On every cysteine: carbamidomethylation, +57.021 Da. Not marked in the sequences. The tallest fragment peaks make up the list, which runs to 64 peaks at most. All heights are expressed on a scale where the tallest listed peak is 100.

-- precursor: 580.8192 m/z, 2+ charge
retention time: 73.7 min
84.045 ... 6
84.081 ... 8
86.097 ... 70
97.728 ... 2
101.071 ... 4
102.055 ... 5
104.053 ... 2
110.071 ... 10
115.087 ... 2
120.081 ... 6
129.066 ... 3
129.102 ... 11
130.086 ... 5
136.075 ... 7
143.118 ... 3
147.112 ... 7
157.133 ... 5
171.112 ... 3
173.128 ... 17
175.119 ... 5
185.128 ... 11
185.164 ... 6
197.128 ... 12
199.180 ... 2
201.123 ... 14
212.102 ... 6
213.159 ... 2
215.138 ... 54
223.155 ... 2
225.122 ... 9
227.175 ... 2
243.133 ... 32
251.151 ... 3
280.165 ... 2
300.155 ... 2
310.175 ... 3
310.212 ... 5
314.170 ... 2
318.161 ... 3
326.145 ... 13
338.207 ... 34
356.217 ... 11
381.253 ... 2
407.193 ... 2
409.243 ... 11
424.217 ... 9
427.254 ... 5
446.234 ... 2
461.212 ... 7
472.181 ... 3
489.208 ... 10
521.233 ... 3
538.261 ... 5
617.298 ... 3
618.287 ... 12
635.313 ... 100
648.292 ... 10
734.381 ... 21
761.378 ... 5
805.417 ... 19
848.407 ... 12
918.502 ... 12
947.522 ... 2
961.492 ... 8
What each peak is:
147.112,y1
310.175,y2
424.217,y3
538.261,y4
635.313,y5
318.161,y5²⁺
734.381,y6
805.417,y7
918.502,y8
243.133,b2
356.217,b3
427.254,b4
129.102,y1-H2O
130.086,y1-NH3
407.193,y3-NH3
521.233,y4-NH3
618.287,y5-NH3
225.122,b2-H2O
338.207,b3-H2O
409.243,b4-H2O
102.055,a1
215.138,a2
143.118,AV-CO internal
157.133,LA-CO internal
171.112,AV internal
185.128,LA internal
197.128,VP internal
199.180,LL-CO internal
212.102,PN internal
227.175,LL internal
326.145,PNN internal
489.208,PNNY internal
84.045,imm E-H2O
84.081,imm K-NH3
86.097,imm L/I
136.075,imm Y
Proposed peptides:
  ELLAVPNNYK, probability 0.99
Modifications: none
Elemental formula: C53H85N13O16
Explained intensity: 79%
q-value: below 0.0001
Source protein: Phosphoserine aminotransferase (Psat1, Q99K85)
Location: 62-71
Measured neutral mass: 1159.624 Da
Order not shown by the fragments: E1-L2

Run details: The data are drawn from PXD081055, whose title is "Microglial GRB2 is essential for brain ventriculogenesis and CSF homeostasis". The sample under study is from Mus musculus. Sample details: material: whole brain; genotype: wild type (Grb2 fl/fl control). Proteins were cut into peptides with trypsin. Acquisition details: instrument Q Exactive Plus, fragmentation HCD.